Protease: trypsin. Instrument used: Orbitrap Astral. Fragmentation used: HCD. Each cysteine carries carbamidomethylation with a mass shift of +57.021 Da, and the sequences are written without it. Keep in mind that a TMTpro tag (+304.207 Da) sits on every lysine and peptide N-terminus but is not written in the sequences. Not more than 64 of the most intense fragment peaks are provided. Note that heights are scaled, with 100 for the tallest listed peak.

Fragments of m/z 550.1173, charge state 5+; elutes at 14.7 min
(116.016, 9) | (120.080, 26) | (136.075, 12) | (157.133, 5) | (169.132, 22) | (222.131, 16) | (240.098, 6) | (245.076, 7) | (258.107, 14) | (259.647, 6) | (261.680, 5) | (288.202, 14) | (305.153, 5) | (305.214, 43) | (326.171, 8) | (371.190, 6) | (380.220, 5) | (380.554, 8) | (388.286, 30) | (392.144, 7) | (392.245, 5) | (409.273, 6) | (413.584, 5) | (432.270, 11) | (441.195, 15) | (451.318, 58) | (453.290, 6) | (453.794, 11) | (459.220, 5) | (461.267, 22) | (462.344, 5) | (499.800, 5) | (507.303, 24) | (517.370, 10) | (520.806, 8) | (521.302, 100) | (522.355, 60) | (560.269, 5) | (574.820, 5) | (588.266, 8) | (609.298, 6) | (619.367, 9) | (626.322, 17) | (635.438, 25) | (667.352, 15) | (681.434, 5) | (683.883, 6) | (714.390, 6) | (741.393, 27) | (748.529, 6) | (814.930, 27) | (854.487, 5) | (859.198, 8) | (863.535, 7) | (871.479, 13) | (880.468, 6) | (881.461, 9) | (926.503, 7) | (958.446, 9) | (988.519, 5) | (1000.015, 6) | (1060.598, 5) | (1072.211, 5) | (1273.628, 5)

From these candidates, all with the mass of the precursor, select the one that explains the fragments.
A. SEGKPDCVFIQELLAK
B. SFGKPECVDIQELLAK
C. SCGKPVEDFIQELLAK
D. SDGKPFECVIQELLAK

C (SCGKPVEDFIQELLAK).

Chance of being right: 0.99
Identified fragments: {"b4(2+)": 521.30, "y2": 522.36, "y1": 451.32, "tag ion": 305.21, "b9(2+)": 814.93, "b8(2+)": 741.39, "imm F": 120.08, "y3": 635.44, "PVED internal": 441.20, "QE internal": 258.11, "b10(2+)": 871.48, "b6(2+)": 619.37, "PVE internal": 326.17, "PVEDF internal": 588.27, "EDF internal": 392.14, "b11-H2O(2+)": 926.50, "ED internal": 245.08, "QE-H2O internal": 240.10, "IQE internal": 371.19, "b7(2+)": 683.88, "b3": 609.30, "y4": 748.53, "b12(2+)": 1000.02, "y2(2+)": 261.68, "b1": 392.25}